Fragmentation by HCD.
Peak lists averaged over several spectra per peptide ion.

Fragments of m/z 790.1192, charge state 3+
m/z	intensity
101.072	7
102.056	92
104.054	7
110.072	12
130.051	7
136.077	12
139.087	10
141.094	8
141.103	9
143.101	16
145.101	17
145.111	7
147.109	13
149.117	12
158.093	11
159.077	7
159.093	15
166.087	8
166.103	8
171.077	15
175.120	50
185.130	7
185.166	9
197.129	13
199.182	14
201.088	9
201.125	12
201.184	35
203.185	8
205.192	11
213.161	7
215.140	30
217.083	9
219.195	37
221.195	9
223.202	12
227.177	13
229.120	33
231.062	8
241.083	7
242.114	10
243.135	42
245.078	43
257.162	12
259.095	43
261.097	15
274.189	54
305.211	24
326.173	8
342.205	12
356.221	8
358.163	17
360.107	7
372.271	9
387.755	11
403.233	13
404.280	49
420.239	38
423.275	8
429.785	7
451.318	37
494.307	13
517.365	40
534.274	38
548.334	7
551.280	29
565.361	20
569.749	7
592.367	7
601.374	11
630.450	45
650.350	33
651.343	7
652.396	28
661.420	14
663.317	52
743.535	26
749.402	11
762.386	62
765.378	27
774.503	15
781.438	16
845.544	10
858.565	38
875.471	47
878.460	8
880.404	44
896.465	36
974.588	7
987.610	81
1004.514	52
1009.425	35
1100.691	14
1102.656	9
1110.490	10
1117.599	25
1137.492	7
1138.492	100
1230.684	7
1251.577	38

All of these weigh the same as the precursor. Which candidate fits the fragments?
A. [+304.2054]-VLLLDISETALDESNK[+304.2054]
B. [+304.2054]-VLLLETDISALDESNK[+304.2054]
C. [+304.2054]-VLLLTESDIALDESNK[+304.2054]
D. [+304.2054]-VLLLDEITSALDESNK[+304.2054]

Option D.

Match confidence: 99%
Marked peaks: y1 451.318; y2 565.361; y3 652.396; y4 781.438; y5 896.465; b1 404.280; b2 517.365; b3 630.450; b4 743.535; b5 858.565; b6 987.610; b7 1100.691; y2-17 548.334; y5-18 878.460; internal-LLD 342.205; internal-LDE 358.163; imm. E 102.056; cleaved tag 305.211